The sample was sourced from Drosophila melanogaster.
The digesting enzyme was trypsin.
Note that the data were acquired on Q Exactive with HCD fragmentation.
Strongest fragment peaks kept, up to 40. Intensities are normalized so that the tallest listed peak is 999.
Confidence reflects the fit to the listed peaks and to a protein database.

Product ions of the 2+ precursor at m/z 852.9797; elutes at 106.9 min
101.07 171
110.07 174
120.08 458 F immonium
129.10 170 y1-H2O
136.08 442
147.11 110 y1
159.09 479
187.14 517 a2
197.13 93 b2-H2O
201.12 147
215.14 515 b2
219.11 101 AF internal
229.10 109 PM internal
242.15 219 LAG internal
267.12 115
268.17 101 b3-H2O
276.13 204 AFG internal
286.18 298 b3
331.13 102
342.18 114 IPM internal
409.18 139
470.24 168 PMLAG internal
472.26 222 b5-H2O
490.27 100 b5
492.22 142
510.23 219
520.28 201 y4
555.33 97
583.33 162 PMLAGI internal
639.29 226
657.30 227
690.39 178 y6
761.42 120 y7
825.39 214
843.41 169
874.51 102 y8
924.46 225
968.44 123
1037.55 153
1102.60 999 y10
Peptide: TLAFGIPMLAGIMELK
Confidence in the match: 99%
Alternative assignments: n/a
PTMs: none; Formula: C79H133N17O20S2; Error: +5.5 ppm; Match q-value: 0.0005; Protein match: ATP-dependent RNA helicase (cg9143, Q6NQY9); Residues: 267-282; Neutral mass: 1703.945 Da